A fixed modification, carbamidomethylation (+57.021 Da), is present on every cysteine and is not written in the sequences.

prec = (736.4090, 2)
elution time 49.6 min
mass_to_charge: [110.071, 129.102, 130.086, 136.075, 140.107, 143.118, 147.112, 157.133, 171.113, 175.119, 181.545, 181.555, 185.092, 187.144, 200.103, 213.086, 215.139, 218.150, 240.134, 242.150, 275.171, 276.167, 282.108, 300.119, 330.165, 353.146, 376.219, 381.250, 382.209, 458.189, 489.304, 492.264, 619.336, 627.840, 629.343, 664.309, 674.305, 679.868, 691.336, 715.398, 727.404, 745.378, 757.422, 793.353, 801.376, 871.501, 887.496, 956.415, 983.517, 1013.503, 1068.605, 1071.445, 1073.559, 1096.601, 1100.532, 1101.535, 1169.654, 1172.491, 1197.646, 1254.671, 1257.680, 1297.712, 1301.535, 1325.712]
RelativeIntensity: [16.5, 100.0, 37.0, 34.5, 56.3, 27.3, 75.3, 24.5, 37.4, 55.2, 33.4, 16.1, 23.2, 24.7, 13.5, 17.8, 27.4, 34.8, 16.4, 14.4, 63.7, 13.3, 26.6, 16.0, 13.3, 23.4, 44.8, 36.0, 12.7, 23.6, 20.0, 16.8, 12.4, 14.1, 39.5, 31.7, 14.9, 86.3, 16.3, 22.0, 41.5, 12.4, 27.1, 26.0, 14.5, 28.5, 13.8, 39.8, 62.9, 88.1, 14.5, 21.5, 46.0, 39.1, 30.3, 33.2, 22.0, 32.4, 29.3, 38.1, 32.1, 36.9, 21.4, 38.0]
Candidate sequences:
- LTK(prop)SDRPELTGAK | strong
Modifications: propionylation on K3; Molecular formula: C63H110N18O22; Theoretical neutral mass: 1470.8042 Da; Precursor error: -0.5 ppm; Explained intensity: 54%; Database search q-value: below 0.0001; Protein: Electron transfer flavoprotein subunit alpha, mitochondrial (ETFA, P13804); Residues: 204-216; Neutral mass: 1470.803 Da
Fragment ions:
  129.102 y1-H2O
  679.868 y12^2
  147.112 y1
  275.171 y3
  983.517 b8
  1073.559 y10
  376.219 y4
  727.404 parent-H2O^2
  629.343 y11^2
  1096.601 b9
  1254.671 b11
  1325.712 b12
  130.086 y1-NH3
  1297.712 a12
  381.250 b3-H2O
  218.150 y2
  1257.680 y11
  1197.646 b10
  871.501 y8
  215.139 b2
  757.422 b6
  187.144 a2
  1169.654 a10
  715.398 y7
  489.304 y5
  492.264 b8^2
  1068.605 a9
  627.840 b11^2

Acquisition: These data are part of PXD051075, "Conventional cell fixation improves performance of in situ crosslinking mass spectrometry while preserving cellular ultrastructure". The study's record names Escherichia coli and Homo sapiens. Sample conditions: strain: A549; material: cells; treatment: no fixation; dose: 1 mM labeling reagent; time: 30 min labeling; medium: Ham's F-12K with 10% FBS. Digest: trypsin. Instrument: Orbitrap Eclipse; fragmentation: HCD.